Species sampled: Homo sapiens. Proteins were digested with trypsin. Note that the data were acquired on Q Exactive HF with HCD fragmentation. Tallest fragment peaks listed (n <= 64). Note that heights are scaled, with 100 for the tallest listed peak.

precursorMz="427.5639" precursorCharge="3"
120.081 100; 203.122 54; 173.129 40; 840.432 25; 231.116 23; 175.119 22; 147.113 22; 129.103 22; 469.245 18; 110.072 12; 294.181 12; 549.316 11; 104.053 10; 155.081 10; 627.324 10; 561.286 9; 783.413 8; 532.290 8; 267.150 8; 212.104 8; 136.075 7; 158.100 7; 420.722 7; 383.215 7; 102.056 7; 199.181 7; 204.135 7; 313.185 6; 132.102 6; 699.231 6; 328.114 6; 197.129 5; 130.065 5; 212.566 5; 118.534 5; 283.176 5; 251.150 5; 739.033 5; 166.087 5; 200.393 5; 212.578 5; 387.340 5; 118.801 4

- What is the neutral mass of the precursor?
  From (m/z − 1.00728) × 3 we get 1279.670 Da.

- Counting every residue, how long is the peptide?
  Peptide length = 12 residues.

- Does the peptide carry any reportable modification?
  No, there is none to report.

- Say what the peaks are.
  y1 +R 175.119, y5 627.324, y7 +GV 783.413, y8 +G 840.432, y8++ 420.722, y9++ +P 469.245, b2 +MV 231.116, a2 203.122, internal-PGG 212.104, imm M 104.053, imm H 110.072

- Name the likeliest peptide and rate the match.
  MVLPGGVDVHTR (99%)